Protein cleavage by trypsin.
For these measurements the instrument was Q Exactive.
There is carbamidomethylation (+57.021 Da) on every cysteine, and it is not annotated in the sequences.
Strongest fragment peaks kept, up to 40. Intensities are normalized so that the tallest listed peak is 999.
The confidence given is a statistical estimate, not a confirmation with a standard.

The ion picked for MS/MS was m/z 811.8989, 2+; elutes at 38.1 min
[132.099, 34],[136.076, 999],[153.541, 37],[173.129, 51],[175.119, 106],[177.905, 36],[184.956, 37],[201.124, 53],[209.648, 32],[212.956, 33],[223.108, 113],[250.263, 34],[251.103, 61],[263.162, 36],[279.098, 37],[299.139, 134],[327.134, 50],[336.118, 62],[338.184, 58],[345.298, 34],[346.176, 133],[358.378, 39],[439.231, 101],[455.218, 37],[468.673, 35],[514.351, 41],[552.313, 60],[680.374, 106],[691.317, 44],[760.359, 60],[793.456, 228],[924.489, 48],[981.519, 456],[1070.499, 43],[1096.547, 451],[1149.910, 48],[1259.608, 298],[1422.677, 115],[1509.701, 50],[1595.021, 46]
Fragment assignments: 136.076 [imm(Y)] | 173.129 [a2] | 175.119 [y1] | 201.124 [b2] | 223.108 [int SY-CO] | 251.103 [int SY] | 279.098 [int YD] | 299.139 [int YY-CO] | 327.134 [int YY] | 336.118 [int YDG] | 338.184 [y2] | 346.176 [b3-H2O] | 439.231 [y3] | 552.313 [y4] | 680.374 [y5] | 793.456 [y6] | 924.489 [y7] | 981.519 [y8] | 1096.547 [y9] | 1259.608 [y10] | 1422.677 [y11] | 1509.701 [y12]
Peptide call: LSYYDGMIQLTYR
Estimated confidence: 0.99
Mods: none
Elemental formula: C74H111N17O22S
Mass error: +1.4 ppm
Explained intensity: 84%
Cleavages seen: 12 of 12
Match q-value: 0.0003
Residues the ladder does not order: none